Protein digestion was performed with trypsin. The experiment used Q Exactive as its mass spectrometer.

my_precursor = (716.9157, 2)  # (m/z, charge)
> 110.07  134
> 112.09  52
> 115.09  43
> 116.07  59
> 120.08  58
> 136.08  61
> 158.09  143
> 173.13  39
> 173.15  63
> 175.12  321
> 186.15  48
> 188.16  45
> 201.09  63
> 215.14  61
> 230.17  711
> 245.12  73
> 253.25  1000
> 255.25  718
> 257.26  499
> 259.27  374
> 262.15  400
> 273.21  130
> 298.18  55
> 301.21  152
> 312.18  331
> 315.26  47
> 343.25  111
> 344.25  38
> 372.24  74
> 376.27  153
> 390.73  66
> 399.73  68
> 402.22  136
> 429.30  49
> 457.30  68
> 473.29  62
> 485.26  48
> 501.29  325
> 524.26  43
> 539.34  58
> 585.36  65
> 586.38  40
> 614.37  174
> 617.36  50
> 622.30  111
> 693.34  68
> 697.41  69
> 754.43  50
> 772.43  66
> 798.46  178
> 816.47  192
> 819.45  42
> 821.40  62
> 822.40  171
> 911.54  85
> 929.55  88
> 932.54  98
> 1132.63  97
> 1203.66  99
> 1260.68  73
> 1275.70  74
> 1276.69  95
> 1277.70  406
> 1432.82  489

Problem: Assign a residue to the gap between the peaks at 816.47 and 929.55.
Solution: The difference is 113.08, which corresponds to leucine or isoleucine (L/I), residue mass 113.08.

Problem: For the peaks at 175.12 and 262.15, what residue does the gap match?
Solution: Taking the difference yields 87.03, in agreement with serine (S), residue mass 87.03.

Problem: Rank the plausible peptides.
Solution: (tmt)-AAELTTLLESR (confidence 99%)

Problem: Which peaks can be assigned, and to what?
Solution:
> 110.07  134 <?>
> 112.09  52 <imm. R-NH3>
> 115.09  43 <?>
> 116.07  59 <?>
> 120.08  58 <?>
> 136.08  61 <?>
> 158.09  143 <y1-NH3>
> 173.13  39 <?>
> 173.15  63 <?>
> 175.12  321 <y1>
> 186.15  48 <?>
> 188.16  45 <?>
> 201.09  63 <?>
> 215.14  61 <?>
> 230.17  711 <cleaved tag>
> 245.12  73 <y2-NH3>
> 253.25  1000 <?>
> 255.25  718 <?>
> 257.26  499 <?>
> 259.27  374 <?>
> 262.15  400 <y2>
> 273.21  130 <a1>
> 298.18  55 <?>
> 301.21  152 <b1>
> 312.18  331 <?>
> 315.26  47 <?>
> 343.25  111 <?>
> 344.25  38 <a2>
> 372.24  74 <b2>
> 376.27  153 <?>
> 390.73  66 <?>
> 399.73  68 <?>
> 402.22  136 <?>
> 429.30  49 <?>
> 457.30  68 <?>
> 473.29  62 <a3>
> 485.26  48 <?>
> 501.29  325 <b3>
> 524.26  43 <?>
> 539.34  58 <?>
> 585.36  65 <?>
> 586.38  40 <a4>
> 614.37  174 <b4>
> 617.36  50 <y5>
> 622.30  111 <?>
> 693.34  68 <?>
> 697.41  69 <b5-H2O>
> 754.43  50 <?>
> 772.43  66 <?>
> 798.46  178 <b6-H2O>
> 816.47  192 <b6>
> 819.45  42 <y7>
> 821.40  62 <?>
> 822.40  171 <?>
> 911.54  85 <b7-H2O>
> 929.55  88 <b7>
> 932.54  98 <y8>
> 1132.63  97 <y10>
> 1203.66  99 <?>
> 1260.68  73 <?>
> 1275.70  74 <?>
> 1276.69  95 <?>
> 1277.70  406 <?>
> 1432.82  489 <p>

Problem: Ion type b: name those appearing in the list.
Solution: b1, b2, b3, b4, b6 and b7.

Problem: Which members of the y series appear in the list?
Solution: y1, y2, y5, y7, y8 and y10.

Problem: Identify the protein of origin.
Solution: ATP synthase subunit alpha, mitochondrial (ATPA, P05493, Pisum sativum), residues 7 to 17 (other genes whose proteins hold it: 2).

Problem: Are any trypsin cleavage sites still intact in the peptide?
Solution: No.